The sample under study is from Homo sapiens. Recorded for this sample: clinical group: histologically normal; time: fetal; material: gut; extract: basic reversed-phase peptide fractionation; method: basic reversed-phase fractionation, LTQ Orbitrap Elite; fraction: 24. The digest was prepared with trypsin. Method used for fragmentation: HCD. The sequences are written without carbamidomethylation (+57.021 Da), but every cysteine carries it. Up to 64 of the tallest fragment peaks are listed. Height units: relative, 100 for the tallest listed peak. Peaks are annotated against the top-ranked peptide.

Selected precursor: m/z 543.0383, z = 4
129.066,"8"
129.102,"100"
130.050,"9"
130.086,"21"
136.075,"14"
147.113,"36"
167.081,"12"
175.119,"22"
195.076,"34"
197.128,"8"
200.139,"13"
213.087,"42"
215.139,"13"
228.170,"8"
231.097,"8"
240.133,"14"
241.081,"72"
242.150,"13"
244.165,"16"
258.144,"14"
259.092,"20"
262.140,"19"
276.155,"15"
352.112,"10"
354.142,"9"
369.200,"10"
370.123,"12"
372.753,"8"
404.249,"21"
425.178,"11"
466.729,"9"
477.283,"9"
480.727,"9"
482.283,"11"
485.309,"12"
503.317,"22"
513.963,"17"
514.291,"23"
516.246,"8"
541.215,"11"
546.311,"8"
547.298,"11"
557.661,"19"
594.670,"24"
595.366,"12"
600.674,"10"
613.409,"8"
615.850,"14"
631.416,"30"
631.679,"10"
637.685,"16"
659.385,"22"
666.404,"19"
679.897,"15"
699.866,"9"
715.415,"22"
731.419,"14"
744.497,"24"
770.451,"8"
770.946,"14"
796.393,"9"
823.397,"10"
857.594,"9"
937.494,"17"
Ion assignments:
129.102: y1-H2O
241.081: b2
213.087: a2
147.113: y1
631.416: y5
744.497: y6
503.317: y4
715.415: y12²⁺
130.086: y1-NH3
404.249: y3
259.092: EE internal
557.661: y14³⁺
679.897: y11²⁺
276.155: y2
615.850: y10²⁺
258.144: y2-H2O
200.139: AK internal
242.150: LQ internal
370.123: b3
485.309: y4-H2O
352.112: b3-H2O
600.674: y15³⁺
477.283: y12³⁺
372.753: y6²⁺
228.170: KV internal
231.097: EE-CO internal
Proposed peptides:
1. (pyro)-QEEELQAKDEELLKVKEK (very high)
Modified residues: cyclisation to pyroglutamate on the N-terminus
Calculated mass: 2168.1212 Da
Error: +1.3 ppm
Protein's organism: Homo sapiens
Measured neutral mass: 2168.124 Da
Order not fixed by the main ion series: Q1-E2, L5-Q6, D9-L12